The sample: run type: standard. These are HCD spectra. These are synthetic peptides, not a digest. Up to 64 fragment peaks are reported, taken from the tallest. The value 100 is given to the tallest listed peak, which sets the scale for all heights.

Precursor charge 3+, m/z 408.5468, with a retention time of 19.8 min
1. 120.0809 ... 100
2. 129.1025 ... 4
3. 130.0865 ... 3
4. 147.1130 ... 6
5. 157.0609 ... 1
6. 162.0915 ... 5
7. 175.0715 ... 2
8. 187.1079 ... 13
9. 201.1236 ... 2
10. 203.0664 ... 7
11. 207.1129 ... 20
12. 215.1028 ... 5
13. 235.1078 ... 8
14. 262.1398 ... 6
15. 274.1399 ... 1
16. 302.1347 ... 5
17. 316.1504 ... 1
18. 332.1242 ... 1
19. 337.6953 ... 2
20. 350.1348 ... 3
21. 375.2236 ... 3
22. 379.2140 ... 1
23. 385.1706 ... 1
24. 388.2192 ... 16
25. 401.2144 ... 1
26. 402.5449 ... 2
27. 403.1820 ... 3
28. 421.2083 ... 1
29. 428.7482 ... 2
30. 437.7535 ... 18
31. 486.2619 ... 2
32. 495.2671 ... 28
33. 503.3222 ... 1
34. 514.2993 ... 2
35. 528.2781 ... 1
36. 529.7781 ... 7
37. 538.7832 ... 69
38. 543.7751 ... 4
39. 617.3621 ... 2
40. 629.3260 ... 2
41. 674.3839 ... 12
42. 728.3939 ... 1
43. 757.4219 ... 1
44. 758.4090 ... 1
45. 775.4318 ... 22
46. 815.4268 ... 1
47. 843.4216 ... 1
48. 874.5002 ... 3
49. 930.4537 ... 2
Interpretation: FSDVTGNKIDK
Certainty: 0.99
Other possibilities: nothing close
PTMs: none
Formula: C53H86N14O19
Mass error: -0.6 ppm
Bond coverage: 10 of 10
Measured neutral mass: 1222.619 Da
What each peak is:
120.0809,immonium F
129.1025,y1-H2O
130.0865,y1-NH3
147.1130,y1
175.0715,internal SD-CO
187.1079,internal DV-CO
201.1236,internal VT
203.0664,internal SD
207.1129,a2
215.1028,internal DV
235.1078,b2
262.1398,y2
302.1347,internal SDV
316.1504,internal DVT
332.1242,b3-H2O
337.6953,y6²⁺
350.1348,b3
375.2236,y3
379.2140,y7-H2O²⁺
388.2192,y7²⁺
401.2144,internal TGNK
402.5449,precursor-H2O³⁺
403.1820,internal SDVT
428.7482,y8-H2O²⁺
437.7535,y8²⁺
486.2619,y9-H2O²⁺
495.2671,y9²⁺
503.3222,y4
529.7781,y10-H2O²⁺
538.7832,y10²⁺
617.3621,y5
674.3839,y6
757.4219,y7-H2O
758.4090,y7-NH3
775.4318,y7
874.5002,y8